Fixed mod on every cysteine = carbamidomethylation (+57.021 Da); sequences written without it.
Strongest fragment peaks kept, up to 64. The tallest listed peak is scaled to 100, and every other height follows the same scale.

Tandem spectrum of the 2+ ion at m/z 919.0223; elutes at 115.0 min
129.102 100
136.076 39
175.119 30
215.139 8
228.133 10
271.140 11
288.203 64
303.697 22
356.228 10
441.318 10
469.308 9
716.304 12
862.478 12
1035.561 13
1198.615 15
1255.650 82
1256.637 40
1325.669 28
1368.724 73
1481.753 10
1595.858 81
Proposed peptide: IKGGILGYNFMLLLER (99%)
Modifications: none; Chemical formula: C86H141N21O21S; Theoretical neutral mass: 1836.0332 Da; Precursor error: -1.7 ppm; Matched intensity: 57%; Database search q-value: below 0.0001; Protein: Small ribosomal subunit protein uS4 (rpsD, P59133); Protein's organism: Streptococcus mutans; Observed mass: 1836.030 Da; Order taken from the database: N9-E15
Interpreted peaks:
175.119: y1
1035.561: y8
1198.615: y9
1255.650: y10
1368.724: y11
1595.858: y14
862.478: y15++
356.228: b4
469.308: b5
441.318: a5
228.133: internal GGI
136.076: immonium Y

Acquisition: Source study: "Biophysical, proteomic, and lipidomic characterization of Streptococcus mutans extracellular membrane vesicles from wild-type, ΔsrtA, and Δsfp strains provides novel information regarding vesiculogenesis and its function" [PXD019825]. The sample was taken from Streptococcus mutans serotype C. Recorded for this sample: material: cytoplasmic membrane; medium: Terleckyj defined medium; genotype: srtA deletion. The digesting enzyme was trypsin. The peptides were measured on Q Exactive HF.